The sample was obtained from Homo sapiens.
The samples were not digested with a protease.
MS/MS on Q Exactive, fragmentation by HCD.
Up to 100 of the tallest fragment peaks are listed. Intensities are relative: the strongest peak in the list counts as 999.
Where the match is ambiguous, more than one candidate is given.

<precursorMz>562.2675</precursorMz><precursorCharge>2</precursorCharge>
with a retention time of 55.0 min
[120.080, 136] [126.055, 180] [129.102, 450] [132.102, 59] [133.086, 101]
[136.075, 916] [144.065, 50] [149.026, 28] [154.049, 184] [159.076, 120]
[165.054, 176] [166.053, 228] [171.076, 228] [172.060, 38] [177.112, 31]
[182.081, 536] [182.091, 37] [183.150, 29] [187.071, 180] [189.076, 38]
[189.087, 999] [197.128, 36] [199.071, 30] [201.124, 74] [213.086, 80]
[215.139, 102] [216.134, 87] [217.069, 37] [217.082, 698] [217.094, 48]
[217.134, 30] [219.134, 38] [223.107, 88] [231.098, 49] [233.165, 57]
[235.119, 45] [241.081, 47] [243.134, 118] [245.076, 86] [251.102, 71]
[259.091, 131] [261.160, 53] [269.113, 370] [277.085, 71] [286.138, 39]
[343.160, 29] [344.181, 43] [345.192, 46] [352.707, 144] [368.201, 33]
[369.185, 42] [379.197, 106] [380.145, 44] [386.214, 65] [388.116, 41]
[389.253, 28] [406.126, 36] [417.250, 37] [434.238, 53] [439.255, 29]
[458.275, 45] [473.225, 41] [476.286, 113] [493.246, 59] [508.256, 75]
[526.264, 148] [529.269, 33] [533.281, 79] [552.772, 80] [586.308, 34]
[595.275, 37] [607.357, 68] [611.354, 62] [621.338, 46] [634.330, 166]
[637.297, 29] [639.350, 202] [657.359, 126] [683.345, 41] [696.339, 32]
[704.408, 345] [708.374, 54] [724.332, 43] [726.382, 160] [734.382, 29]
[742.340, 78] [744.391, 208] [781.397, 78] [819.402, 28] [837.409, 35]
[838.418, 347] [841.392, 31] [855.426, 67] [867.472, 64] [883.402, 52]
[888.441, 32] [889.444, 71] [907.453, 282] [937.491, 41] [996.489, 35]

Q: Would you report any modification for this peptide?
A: No modifications to list.

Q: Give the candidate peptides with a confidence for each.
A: SEYSKFLSY
Confidence: 0.99

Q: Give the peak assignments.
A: a2 = 189.087; immonium Y = 136.075; b2 = 217.082; y1 = 182.081; y2 = 269.113; y7 = 907.453; y6 = 744.391; y5-H2O = 639.350; y6-H2O = 726.382; int(YSKF) = 526.264; immonium F = 120.080; y5 = 657.359; int(SKFL) = 476.286; int(YSK) = 379.197; int(SK) = 216.134; b6 = 742.340; int(LS) = 201.124; y2-H2O = 251.102; y7-H2O = 889.444; b7 = 855.426; int(FL-CO) = 233.165; int(FL) = 261.160; b3 = 380.145; b6-H2O = 724.332; b5 = 595.275; b7-H2O = 837.409; y4 = 529.269; b2-H2O = 199.071; int(KFL) = 389.253

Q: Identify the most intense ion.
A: Assignment for m/z 189.087: a2, i.e. the first 2 residues (SE), charge 1+, minus CO.

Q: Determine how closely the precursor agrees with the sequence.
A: Using the theoretical m/z of 562.2689, one obtains an error of -2.6 ppm.

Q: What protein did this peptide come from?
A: Protein O-glucosyltransferase 1 (POGLUT1, Q8NBL1), residues 364 to 372.